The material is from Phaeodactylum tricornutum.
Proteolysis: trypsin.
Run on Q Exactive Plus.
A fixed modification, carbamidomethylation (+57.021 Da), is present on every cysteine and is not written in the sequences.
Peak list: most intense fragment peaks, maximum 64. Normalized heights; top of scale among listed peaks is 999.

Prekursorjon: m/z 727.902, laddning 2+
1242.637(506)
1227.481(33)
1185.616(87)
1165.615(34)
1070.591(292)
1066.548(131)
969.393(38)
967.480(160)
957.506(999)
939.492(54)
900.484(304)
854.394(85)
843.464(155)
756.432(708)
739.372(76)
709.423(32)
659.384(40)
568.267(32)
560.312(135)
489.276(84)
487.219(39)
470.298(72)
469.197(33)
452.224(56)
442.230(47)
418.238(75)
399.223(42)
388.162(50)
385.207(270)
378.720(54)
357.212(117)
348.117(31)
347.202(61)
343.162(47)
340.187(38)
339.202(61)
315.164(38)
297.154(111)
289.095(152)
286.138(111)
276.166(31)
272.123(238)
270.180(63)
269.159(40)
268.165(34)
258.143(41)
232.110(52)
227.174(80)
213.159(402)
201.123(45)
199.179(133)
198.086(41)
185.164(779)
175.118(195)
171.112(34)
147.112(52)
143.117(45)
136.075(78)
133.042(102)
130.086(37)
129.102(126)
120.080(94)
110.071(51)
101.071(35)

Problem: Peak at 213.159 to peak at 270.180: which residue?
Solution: That is a gap of 57.021, so it matches glycine (G) (residue mass 57.021).

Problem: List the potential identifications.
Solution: IVGDLGGSPVAAAATR, firm

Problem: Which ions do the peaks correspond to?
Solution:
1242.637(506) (y14)
1227.481(33) (?)
1185.616(87) (y13)
1165.615(34) (?)
1070.591(292) (y12)
1066.548(131) (?)
969.393(38) (?)
967.480(160) (?)
957.506(999) (y11)
939.492(54) (y11-H2O)
900.484(304) (y10)
854.394(85) (?)
843.464(155) (y9)
756.432(708) (y8)
739.372(76) (?)
709.423(32) (?)
659.384(40) (y7)
568.267(32) (?)
560.312(135) (y6)
489.276(84) (y5)
487.219(39) (?)
470.298(72) (?)
469.197(33) (?)
452.224(56) (?)
442.230(47) (y10-NH3++)
418.238(75) (y4)
399.223(42) (?)
388.162(50) (?)
385.207(270) (b4)
378.720(54) (y8++)
357.212(117) (a4)
348.117(31) (?)
347.202(61) (y3)
343.162(47) (internal GDLG)
340.187(38) (?)
339.202(61) (internal PVAA)
315.164(38) (internal LGGS)
297.154(111) (?)
289.095(152) (?)
286.138(111) (internal GDL)
276.166(31) (y2)
272.123(238) (internal VGD)
270.180(63) (b3)
269.159(40) (?)
268.165(34) (internal PVA)
258.143(41) (?)
232.110(52) (?)
227.174(80) (?)
213.159(402) (b2)
201.123(45) (?)
199.179(133) (?)
198.086(41) (?)
185.164(779) (a2)
175.118(195) (y1)
171.112(34) (internal LG)
147.112(52) (?)
143.117(45) (internal LG-CO)
136.075(78) (?)
133.042(102) (?)
130.086(37) (?)
129.102(126) (?)
120.080(94) (?)
110.071(51) (?)
101.071(35) (?)

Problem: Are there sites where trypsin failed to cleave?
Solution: It has none.

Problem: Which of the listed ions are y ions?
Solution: y1, y2, y3, y4, y5, y6, y7, y8, y9, y10, y11, y12, y13 and y14.

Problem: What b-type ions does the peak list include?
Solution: b2, b3 and b4.